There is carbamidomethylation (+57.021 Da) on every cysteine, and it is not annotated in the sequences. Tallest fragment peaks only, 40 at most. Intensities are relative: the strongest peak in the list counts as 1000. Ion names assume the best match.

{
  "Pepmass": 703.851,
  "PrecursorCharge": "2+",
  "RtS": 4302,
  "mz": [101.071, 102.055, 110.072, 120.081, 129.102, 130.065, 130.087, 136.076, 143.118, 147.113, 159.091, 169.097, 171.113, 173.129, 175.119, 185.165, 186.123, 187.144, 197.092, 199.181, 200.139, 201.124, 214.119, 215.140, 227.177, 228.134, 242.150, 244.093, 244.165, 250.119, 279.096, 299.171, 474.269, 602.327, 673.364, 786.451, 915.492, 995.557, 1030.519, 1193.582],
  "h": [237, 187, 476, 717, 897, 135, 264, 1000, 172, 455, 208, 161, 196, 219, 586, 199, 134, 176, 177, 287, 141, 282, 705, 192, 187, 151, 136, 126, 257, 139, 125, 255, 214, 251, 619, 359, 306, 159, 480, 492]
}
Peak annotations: 101.071 imm(Q), 102.055 imm(E), 136.076 imm(Y), 175.119 y1, 186.123 a2, 197.092 b2-NH3, 214.119 b2, 279.096 int. YD, 474.269 y4, 602.327 y5, 673.364 y6, 786.451 y7, 915.492 y8, 1030.519 y9, 1193.582 y10
Sequence: VNYDELAQALDR (secure, 99%)
PTMs: none; Theoretical neutral mass: 1405.6838 Da; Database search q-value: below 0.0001

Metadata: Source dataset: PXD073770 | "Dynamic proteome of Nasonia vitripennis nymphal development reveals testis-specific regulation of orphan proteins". Material from Nasonia vitripennis was analysed. Protein cleavage by trypsin. Acquired on Q Exactive HF.